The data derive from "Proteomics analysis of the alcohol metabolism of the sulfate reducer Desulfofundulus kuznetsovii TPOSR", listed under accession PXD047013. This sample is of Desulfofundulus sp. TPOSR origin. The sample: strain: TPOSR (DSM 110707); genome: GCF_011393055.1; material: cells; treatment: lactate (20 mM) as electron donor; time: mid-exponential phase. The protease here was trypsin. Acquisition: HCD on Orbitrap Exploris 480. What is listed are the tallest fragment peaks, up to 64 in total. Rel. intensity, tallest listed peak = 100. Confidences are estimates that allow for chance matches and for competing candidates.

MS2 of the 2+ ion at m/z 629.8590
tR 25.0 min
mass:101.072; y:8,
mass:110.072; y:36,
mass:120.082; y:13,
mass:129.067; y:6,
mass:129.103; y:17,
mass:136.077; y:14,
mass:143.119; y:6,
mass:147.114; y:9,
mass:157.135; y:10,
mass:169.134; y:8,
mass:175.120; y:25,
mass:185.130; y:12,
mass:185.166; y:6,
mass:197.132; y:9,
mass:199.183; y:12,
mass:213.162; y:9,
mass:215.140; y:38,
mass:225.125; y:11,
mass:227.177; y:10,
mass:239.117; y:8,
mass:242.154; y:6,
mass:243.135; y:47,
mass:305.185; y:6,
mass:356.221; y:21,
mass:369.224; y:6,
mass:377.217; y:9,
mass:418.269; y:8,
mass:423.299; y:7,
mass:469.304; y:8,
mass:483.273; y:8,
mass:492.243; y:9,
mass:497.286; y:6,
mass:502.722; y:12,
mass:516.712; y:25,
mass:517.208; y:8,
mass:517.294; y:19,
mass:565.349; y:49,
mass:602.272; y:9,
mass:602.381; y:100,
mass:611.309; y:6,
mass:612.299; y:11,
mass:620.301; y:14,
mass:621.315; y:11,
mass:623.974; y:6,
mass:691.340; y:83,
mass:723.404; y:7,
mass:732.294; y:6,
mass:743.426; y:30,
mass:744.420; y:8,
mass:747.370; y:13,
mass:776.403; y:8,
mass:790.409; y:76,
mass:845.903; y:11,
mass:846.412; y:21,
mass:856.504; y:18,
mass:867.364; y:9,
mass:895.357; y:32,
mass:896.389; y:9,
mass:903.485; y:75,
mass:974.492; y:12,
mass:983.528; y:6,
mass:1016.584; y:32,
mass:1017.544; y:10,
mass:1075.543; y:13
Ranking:
#1 E[Methyl]VILVAQDTTR (90%)
PTMs: methylation on E1 | Chemical formula: C54H95N15O19 | Calculated monoisotopic mass: 1257.6929 Da | Precursor mass error: +8.4 ppm | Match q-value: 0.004 | Source protein: Ribosomal protein uS12 methylthiotransferase RimO (rimO, A0A1M6B807) | Protein positions: 194-204 | Measured neutral mass: 1257.703 Da | Residues the ladder does not order: E1-V2
Assigned peaks:
mass:101.072; y:8; label:imm Q,
mass:110.072; y:36; label:?,
mass:120.082; y:13; label:?,
mass:129.067; y:6; label:?,
mass:129.103; y:17; label:?,
mass:136.077; y:14; label:?,
mass:143.119; y:6; label:?,
mass:147.114; y:9; label:?,
mass:157.135; y:10; label:?,
mass:169.134; y:8; label:?,
mass:175.120; y:25; label:y1+,
mass:185.130; y:12; label:?,
mass:185.166; y:6; label:?,
mass:197.132; y:9; label:?,
mass:199.183; y:12; label:?,
mass:213.162; y:9; label:?,
mass:215.140; y:38; label:a2+,
mass:225.125; y:11; label:b2-H2O+,
mass:227.177; y:10; label:?,
mass:239.117; y:8; label:?,
mass:242.154; y:6; label:?,
mass:243.135; y:47; label:b2+,
mass:305.185; y:6; label:?,
mass:356.221; y:21; label:b3+,
mass:369.224; y:6; label:?,
mass:377.217; y:9; label:y3+,
mass:418.269; y:8; label:?,
mass:423.299; y:7; label:?,
mass:469.304; y:8; label:b4+,
mass:483.273; y:8; label:?,
mass:492.243; y:9; label:y4+,
mass:497.286; y:6; label:?,
mass:502.722; y:12; label:?,
mass:516.712; y:25; label:?,
mass:517.208; y:8; label:?,
mass:517.294; y:19; label:?,
mass:565.349; y:49; label:?,
mass:602.272; y:9; label:?,
mass:602.381; y:100; label:?,
mass:611.309; y:6; label:?,
mass:612.299; y:11; label:?,
mass:620.301; y:14; label:y5+,
mass:621.315; y:11; label:?,
mass:623.974; y:6; label:?,
mass:691.340; y:83; label:y6+,
mass:723.404; y:7; label:?,
mass:732.294; y:6; label:?,
mass:743.426; y:30; label:?,
mass:744.420; y:8; label:?,
mass:747.370; y:13; label:?,
mass:776.403; y:8; label:?,
mass:790.409; y:76; label:y7+,
mass:845.903; y:11; label:?,
mass:846.412; y:21; label:?,
mass:856.504; y:18; label:?,
mass:867.364; y:9; label:?,
mass:895.357; y:32; label:?,
mass:896.389; y:9; label:?,
mass:903.485; y:75; label:y8+,
mass:974.492; y:12; label:?,
mass:983.528; y:6; label:?,
mass:1016.584; y:32; label:y9+,
mass:1017.544; y:10; label:?,
mass:1075.543; y:13; label:?